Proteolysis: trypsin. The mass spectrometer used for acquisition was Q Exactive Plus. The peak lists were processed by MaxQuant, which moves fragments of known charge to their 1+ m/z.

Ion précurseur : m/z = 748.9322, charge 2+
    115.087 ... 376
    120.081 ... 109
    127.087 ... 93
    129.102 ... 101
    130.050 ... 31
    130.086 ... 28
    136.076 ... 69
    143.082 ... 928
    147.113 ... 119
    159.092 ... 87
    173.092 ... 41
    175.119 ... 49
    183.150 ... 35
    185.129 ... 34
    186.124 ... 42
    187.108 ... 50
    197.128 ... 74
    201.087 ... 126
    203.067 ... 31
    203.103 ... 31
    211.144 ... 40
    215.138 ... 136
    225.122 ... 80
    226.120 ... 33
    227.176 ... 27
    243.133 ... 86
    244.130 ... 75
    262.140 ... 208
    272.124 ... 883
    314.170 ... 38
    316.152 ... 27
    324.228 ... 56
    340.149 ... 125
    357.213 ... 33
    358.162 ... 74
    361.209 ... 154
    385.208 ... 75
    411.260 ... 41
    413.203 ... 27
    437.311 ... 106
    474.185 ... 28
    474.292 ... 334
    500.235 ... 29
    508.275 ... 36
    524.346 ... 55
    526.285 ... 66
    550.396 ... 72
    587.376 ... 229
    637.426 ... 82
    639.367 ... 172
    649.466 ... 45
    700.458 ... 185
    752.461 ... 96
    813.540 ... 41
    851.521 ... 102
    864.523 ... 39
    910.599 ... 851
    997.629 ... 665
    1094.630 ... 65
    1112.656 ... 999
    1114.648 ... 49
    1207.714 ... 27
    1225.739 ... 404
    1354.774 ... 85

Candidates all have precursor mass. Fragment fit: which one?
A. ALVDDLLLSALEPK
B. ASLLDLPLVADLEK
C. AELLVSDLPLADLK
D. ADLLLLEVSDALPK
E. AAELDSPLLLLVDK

Option E: AAELDSPLLLLVDK. How many b and y ions does each candidate match? 2 for A, 1 for B, 3 for C, 1 for D and 16 for E.

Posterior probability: 0.99
Peak assignments:
147.113: y1 +K
262.140: y2 +D
361.209: y3 +V
474.292: y4 +L
587.376: y5 +L
700.458: y6 +L
813.540: y7 +L
910.599: y8 +P
997.629: y9 +S
1112.656: y10 +D
1225.739: y11 +L
1354.774: y12 +E
143.082: b2 +AA
272.124: b3 +E
385.208: b4 +L
500.235: b5 +D
129.102: y1-H2O
130.086: y1-NH3
115.087: a2
244.130: a3
357.213: a4
173.092: internal-AE-CO
183.150: internal-PL-CO
201.087: internal-AE
203.067: internal-DS
211.144: internal-PL
215.138: internal-EL-CO
225.122: internal-EL-H2O
227.176: internal-LL
243.133: internal-EL
314.170: internal-AEL
316.152: internal-LDS
324.228: internal-PLL
340.149: internal-ELD-H2O
358.162: internal-ELD
411.260: internal-SPLL
413.203: internal-LDSP
437.311: internal-PLLL
550.396: internal-PLLLL
649.466: internal-PLLLLV